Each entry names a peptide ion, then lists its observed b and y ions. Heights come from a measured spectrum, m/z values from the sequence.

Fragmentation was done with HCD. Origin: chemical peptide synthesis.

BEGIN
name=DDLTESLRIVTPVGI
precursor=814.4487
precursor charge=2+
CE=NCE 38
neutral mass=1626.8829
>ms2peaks
- 132.102(184) (y1)
- 189.123(355) (y2)
- 231.061(328) (b2)
- 288.192(207) (y3)
- 344.145(210) (b3)
- 385.245(999) (y4)
- 445.193(189) (b4)
- 465.730(72) (b8^2+)
- 486.292(421) (y5)
- 661.268(64) (b6)
- 854.546(167) (y8)
- 930.453(670) (b8)
- 967.630(151) (y9)
- 1043.537(382) (b9)
- 1054.662(260) (y10)
- 1142.605(403) (b10)
- 1183.704(273) (y11)
- 1243.653(609) (b11)
- 1284.752(181) (y12)
- 1439.774(59) (b13)
- 1496.796(66) (b14)
END

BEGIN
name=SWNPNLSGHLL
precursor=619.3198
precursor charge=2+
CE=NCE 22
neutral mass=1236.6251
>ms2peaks
- 132.102(58) (y1)
- 245.186(61) (y2)
- 274.119(633) (b2)
- 388.162(198) (b3)
- 425.743(61) (y8^2+)
- 439.266(39) (y4)
- 482.764(330) (y9^2+)
- 526.298(116) (y5)
- 712.341(57) (b6)
- 753.425(41) (y7)
- 799.373(37) (b7)
- 850.478(999) (y8)
- 964.521(570) (y9)
END

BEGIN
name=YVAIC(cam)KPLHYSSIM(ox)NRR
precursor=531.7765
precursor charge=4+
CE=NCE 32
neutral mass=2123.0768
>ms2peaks
- 175.119(168) (y1)
- 263.139(389) (b2)
- 334.176(121) (b3)
- 393.861(56) (y9^3+)
- 440.227(43) (y7^2+)
- 463.907(38) (y11^3+)
- 506.605(63) (y12^3+)
- 521.759(109) (y8^2+)
- 541.794(24) (b9^2+)
- 559.949(315) (y13^3+)
- 560.614(211) (b14^3+)
- 590.288(43) (y9^2+)
- 597.643(142) (y14^3+)
- 621.322(721) (y15^3+)
- 646.830(58) (y10^2+)
- 654.345(115) (y16^3+)
- 695.356(999) (y11^2+)
- 759.404(252) (y12^2+)
- 839.419(389) (y13^2+)
- 840.418(235) (b14^2+)
- 895.961(35) (y14^2+)
END

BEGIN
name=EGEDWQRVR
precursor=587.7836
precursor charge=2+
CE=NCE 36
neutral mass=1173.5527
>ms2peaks
- 175.119(421) (y1)
- 187.071(77) (b2)
- 274.187(128) (y2)
- 279.677(12) (y4^2+)
- 316.114(9) (b3)
- 372.717(999) (y5^2+)
- 430.230(214) (y6^2+)
- 430.288(19) (y3)
- 431.141(30) (b4)
- 494.752(24) (y7^2+)
- 523.262(354) (y8^2+)
- 558.347(27) (y4)
- 617.220(8) (b5)
- 744.426(25) (y5)
- 859.453(11) (y6)
- 901.380(101) (b7)
- 1000.448(50) (b8)
END